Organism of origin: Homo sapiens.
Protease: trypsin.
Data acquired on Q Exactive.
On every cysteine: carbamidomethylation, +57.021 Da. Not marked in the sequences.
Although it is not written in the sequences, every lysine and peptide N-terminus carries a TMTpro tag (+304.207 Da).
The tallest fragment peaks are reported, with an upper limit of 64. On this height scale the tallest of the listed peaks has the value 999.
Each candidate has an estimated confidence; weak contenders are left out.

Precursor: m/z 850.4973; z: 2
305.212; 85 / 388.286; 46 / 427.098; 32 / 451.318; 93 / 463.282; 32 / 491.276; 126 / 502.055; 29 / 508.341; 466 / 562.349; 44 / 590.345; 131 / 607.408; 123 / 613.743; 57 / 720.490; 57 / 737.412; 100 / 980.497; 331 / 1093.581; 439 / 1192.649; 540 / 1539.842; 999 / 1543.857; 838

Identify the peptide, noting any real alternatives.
{"GEVFNELVGK": "99%"}

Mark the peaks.
y1 451.318, y2 508.341, y3 607.408, y4 720.490, b2 491.276, b3 590.345, b4 737.412, b6 980.497, b7 1093.581, b8 1192.649, a2 463.282, a3 562.349, intact tag 305.212

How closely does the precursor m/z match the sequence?
The calculated m/z comes out at 850.4974, for an error of -0.1 ppm.

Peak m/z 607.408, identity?
m/z 607.408 is identified as y3, representing the last 3 residues (VGK), charge 1+.